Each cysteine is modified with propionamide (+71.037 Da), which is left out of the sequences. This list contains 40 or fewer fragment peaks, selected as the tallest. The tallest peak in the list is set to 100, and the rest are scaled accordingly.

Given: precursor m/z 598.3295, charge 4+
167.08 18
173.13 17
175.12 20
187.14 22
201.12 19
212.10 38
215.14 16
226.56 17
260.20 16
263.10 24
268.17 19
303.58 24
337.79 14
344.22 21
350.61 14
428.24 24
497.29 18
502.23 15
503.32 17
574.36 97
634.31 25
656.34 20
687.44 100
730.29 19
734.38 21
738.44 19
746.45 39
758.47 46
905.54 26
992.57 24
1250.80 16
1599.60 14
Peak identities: 173.13: int LS-CO, 187.14: int LT-CO, 201.12: int LS, 212.10: int PN, 215.14: int LT, 260.20: y(2), 344.22: y(6)++, 428.24: int LADK, 503.32: y(4), 574.36: y(5), 634.31: b(12)-H2O++, 687.44: y(6), 730.29: b(6), 734.38: b(14)-H2O++, 738.44: y(14)++, 758.47: y(7), 905.54: y(8), 992.57: y(9)
Putative IDs:
1. YPNPEEGKGVLTLSFALADKIK (0.90)
Mods: none | Molecular formula: C110H176N26O33 | Theoretical neutral mass: 2389.2893 Da | Protein: PGM2 protein (PGM2, A6QQ11) | Residues: 308-329 | Protein's organism: Bos taurus | Precursor neutral mass: 2389.289 Da | Residues the ladder does not order: Y1-E6, G7-K8, G9-L13, D19-K20, I21-K22

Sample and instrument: This sample is of Bos taurus origin. Sample conditions: strain: German Holstein; material: kidney cortex and medulla; medium: total mixed ration, 15% crude protein. Proteins were proteolysed with trypsin. Instrument for these spectra: Q Exactive HF.